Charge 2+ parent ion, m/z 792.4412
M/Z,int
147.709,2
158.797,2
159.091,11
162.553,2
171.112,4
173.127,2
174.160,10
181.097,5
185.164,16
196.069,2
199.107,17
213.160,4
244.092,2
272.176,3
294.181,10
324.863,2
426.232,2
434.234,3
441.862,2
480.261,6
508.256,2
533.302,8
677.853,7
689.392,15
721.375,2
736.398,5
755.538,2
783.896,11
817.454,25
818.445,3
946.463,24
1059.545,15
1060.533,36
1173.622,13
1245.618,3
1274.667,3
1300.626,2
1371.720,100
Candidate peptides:
#1 IVPTINEGAGVVTSRA [0.99]
PTMs: none
Molecular formula: C68H118N20O23
Matched intensity: 68%
Bonds covered: 8 of 15
Source protein: Acetyl-CoA hydrolase (acer-1, Q18599)
Taxon: Caenorhabditis elegans
Observed mass: 1582.868 Da
Order not fixed by the main ion series: I1-V2, N6-E7, G8-A9, G10-V11, T13-A16
Assignments:
171.112 → int. PT-CO
181.097 → int. PT-H2O
185.164 → a2
199.107 → int. PT
213.160 → b2
244.092 → int. NE
426.232 → int. PTIN
434.234 → y4
533.302 → y5
677.853 → y14-NH3++
689.392 → y7
817.454 → y9
1060.533 → y11
1173.622 → y12
1274.667 → y13
1371.720 → y14

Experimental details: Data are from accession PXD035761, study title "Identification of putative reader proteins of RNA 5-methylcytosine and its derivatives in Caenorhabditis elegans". The sample was sourced from Caenorhabditis elegans. Sample details: material: whole worm lysate, RNA bait pulldown; time: gravid adult; medium: NGM plates with E. coli HB101. Peptides were generated by digestion with trypsin. Measurements were performed with Q Exactive as the instrument. Fragment m/z values are singly charged equivalents where a charge could be assigned, and as recorded otherwise.